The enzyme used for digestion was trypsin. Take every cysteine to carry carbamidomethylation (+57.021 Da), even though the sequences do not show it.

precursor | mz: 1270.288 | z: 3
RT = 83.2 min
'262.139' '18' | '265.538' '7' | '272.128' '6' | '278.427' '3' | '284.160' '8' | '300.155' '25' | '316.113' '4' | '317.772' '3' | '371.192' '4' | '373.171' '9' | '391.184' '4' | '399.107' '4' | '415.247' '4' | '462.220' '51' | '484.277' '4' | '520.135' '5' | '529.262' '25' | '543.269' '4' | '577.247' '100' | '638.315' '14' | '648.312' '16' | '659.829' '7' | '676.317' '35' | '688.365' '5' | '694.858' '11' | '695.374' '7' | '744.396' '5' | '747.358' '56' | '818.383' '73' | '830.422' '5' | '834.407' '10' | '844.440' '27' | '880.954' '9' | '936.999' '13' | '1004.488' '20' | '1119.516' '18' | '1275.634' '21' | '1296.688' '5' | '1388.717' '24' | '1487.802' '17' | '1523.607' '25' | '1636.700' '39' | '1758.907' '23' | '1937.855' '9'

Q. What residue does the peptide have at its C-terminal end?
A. K, lysine.

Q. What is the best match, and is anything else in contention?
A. IGKDDPAHINDVIVEAAISTILDCEDSVAAVDAEDK
Probability: 99%
Close rivals: -

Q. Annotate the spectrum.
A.
- 577.247: y5
- 818.383: y8
- 747.358: y7
- 462.220: y4
- 1636.700: y15
- 676.317: y6
- 844.440: b16 2+
- 1523.607: y14
- 300.155: int(VEA)
- 529.262: b5
- 1388.717: b13
- 1758.907: b17
- 1275.634: b12
- 1004.488: y10
- 262.139: y2
- 1119.516: y11
- 1487.802: b14
- 648.312: int(PAHIND)
- 638.315: b12 2+
- 694.858: b13 2+
- 834.407: b8
- 373.171: y3-H2O
- 1937.855: y18
- 744.396: b14 2+
- 520.135: int(DCED)
- 371.192: int(VEAA)
- 316.113: int(DAE)
- 391.184: y3

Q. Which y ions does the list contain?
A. y2, y3, y4, y5, y6, y7, y8, y10, y11, y14, y15 and y18.

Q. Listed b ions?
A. b5, b8, b12, b13, b14, b16 and b17.

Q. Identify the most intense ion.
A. Identity of m/z 577.247: y5 - the last 5 residues (DAEDK), charge 1+.